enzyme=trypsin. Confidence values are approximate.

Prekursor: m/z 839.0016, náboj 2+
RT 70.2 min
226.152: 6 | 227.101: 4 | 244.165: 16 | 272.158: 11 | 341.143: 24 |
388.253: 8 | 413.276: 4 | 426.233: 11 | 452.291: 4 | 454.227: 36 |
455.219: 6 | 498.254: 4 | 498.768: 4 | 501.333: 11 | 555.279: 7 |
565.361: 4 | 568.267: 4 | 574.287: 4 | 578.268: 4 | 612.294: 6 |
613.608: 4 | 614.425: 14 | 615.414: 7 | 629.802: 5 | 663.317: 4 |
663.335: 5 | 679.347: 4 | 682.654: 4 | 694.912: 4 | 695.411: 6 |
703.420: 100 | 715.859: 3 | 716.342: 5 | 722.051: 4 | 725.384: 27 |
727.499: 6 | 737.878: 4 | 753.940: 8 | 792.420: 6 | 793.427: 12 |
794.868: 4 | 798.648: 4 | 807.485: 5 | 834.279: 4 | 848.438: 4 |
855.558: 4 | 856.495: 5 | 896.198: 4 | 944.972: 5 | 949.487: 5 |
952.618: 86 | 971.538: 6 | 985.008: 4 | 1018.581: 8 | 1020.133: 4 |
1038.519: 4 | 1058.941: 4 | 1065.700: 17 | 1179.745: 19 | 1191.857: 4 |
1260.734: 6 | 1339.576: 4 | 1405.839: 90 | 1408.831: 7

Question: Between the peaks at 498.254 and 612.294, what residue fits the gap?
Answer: The separation is 114.040, consistent with asparagine (N) at residue mass 114.043.

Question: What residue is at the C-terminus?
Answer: K, lysine.

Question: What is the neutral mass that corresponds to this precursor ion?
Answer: 1675.989 Da, which is the difference m/z − 1.00728 multiplied by 2.

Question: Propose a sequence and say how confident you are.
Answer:
  (cam)-ITPENLPQILLQLK (0.90)

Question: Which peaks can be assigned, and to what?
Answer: 388.253 is y3 +QLK, 501.333 is y4 +L, 614.425 is y5 +L, 727.499 is y6 +I, 855.558 is y7 +Q, 952.618 is y8 +P, 1065.700 is y9 +L, 1179.745 is y10 +N, 1405.839 is y12 +PE, 703.420 is y12(2+), 753.940 is y13(2+) +T, 272.158 is b2 +(cam)-IT, 498.254 is b4 +PE, 612.294 is b5 +N, 725.384 is b6 +L, 694.912 is y12-17(2+), 244.165 is a2, 227.101 is internal-PE, 341.143 is internal-PEN, 454.227 is internal-PENL, 695.411 is y12-17(2+) iso1

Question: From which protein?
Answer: Matrin-3 (MATR3, P43243), residues 133 to 146.

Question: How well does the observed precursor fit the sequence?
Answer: The error is +0.8 ppm relative to the theoretical m/z of 839.0009.

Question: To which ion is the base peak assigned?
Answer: The peak at m/z 703.420 comes from y12(2+), that is, the last 12 residues (PENLPQILLQLK), charge 2+.